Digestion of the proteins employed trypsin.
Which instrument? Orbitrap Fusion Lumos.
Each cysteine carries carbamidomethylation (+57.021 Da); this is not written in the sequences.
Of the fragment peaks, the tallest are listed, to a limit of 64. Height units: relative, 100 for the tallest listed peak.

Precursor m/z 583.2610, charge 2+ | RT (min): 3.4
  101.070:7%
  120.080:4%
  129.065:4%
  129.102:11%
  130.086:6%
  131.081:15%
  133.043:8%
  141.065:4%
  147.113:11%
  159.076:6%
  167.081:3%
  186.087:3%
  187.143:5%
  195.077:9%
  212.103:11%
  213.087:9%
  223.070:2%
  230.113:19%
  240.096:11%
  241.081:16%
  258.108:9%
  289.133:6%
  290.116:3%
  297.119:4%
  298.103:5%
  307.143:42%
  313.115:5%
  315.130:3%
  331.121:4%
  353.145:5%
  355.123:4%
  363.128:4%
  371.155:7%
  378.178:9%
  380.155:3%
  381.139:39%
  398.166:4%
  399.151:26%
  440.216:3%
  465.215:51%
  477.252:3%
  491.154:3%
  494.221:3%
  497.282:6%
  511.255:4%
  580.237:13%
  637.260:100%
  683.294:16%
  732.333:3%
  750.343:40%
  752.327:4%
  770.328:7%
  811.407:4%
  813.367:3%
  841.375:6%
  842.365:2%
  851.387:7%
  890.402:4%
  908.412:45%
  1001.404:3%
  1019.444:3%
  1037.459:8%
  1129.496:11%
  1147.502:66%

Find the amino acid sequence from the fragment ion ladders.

The precursor, m/z 583.2610 with charge state 2+, has neutral mass 1164.507 Da.

y series, reading in from the C-terminus, initial value water plus a proton (19.018):
y1 147.113: +128.095 = K
y2 307.143: +160.030 = C(+57.02)
y3 378.178: +71.035 = A
y4 465.215: +87.037 = S
y5 580.237: +115.022 = D
y6 637.260: +57.023 = G
y7 750.343: +113.083 = L/I
y8 851.387: +101.044 = T
y9 908.412: +57.025 = G
y10 1037.459: +129.047 = E
The last y ion falls 128.06 short of MH+, which corresponds to Q

b ladder from the N-terminus, baseline proton = 1.007:
b2 258.108: +257.101 = possibly A + W, or C(+57.02) + P, or E + Q
b3 315.130: +57.022 = G

The matched peptide is QEGTLGDSACK, calculated mass 1164.508 Da. Caveat: nothing in these steps tells L from I.

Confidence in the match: 99%
Ion assignments: 101.07: a1, 129.10: y1-H2O, 130.09: y1-NH3, 131.08: int GT-CO, 133.04: immonium C(cam), 141.07: int GT-H2O, 147.11: y1, 159.08: int GT, 230.11: a2, 240.10: b2-H2O, 241.08: b2-NH3, 258.11: b2, 289.13: y2-H2O, 290.12: y2-NH3, 297.12: b3-H2O, 298.10: b3-NH3, 307.14: y2, 315.13: b3, 378.18: y3, 398.17: b4-H2O, 399.15: b4-NH3, 465.22: y4, 511.26: b5-H2O, 580.24: y5, 637.26: y6, 683.29: b7-H2O, 732.33: y7-H2O, 750.34: y7, 770.33: b8-H2O, 841.38: b9-H2O, 851.39: y8, 890.40: y9-H2O, 908.41: y9, 1001.40: b10-H2O, 1019.44: y10-H2O, 1037.46: y10